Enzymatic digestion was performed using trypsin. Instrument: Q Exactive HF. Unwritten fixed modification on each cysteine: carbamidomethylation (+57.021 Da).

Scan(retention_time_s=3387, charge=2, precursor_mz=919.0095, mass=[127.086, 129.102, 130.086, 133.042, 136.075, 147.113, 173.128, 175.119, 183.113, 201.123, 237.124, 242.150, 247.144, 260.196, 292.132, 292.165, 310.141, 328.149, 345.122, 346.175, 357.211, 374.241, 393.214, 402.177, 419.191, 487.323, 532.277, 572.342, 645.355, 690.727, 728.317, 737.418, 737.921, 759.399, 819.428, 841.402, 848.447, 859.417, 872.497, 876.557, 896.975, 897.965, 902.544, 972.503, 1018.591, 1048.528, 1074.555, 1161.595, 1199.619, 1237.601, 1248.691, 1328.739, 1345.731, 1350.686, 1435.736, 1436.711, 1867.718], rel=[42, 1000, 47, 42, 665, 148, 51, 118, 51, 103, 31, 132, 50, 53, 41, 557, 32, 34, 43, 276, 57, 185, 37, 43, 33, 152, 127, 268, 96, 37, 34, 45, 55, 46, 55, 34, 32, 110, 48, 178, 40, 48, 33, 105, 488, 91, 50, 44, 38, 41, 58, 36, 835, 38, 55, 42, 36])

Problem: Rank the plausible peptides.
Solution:
#1 VTYKPTEPGTYIINIK: 0.99

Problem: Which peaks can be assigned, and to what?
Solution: 129.102 -> y1-H2O, 130.086 -> y1-NH3, 136.075 -> imm Y, 147.113 -> y1, 173.128 -> a2, 183.113 -> b2-H2O, 201.123 -> b2, 260.196 -> y2, 292.165 -> YK internal, 310.141 -> PTE-H2O internal, 328.149 -> PTE internal, 346.175 -> b3-H2O, 357.211 -> y3-NH3, 374.241 -> y3, 393.214 -> TYK internal, 419.191 -> PGTY internal, 487.323 -> y4, 532.277 -> PGTYI internal, 645.355 -> PGTYII internal, 737.418 -> y13^2, 737.921 -> y13^2 iso1, 819.428 -> b7, 1018.591 -> y9, 1074.555 -> b10, 1237.601 -> b11, 1248.691 -> y11, 1345.731 -> y12, 1350.686 -> b12

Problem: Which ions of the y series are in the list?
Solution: y1, y2, y3, y4, y9, y11, y12 and y13.